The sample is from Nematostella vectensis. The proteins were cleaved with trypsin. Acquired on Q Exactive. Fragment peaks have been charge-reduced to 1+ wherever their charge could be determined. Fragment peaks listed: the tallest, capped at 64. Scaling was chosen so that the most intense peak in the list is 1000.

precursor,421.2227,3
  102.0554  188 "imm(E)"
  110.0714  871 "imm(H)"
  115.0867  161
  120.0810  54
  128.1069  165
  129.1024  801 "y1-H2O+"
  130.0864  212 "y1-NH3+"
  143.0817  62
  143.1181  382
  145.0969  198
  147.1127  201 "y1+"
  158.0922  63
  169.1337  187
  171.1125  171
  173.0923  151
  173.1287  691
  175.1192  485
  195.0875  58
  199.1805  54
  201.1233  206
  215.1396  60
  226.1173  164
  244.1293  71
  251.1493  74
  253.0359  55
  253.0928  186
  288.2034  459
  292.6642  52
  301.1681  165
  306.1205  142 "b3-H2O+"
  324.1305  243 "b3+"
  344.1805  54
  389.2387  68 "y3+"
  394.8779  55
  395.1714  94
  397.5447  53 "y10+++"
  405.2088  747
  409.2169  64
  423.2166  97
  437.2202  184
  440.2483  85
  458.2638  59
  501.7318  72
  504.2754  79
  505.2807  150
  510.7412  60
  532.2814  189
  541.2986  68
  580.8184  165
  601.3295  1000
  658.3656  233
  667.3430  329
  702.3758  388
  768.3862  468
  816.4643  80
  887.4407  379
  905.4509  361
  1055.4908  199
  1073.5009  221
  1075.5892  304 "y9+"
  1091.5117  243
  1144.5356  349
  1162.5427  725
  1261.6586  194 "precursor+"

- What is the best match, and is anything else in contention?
  ADHLLEGHLEK
Match probability: 0.99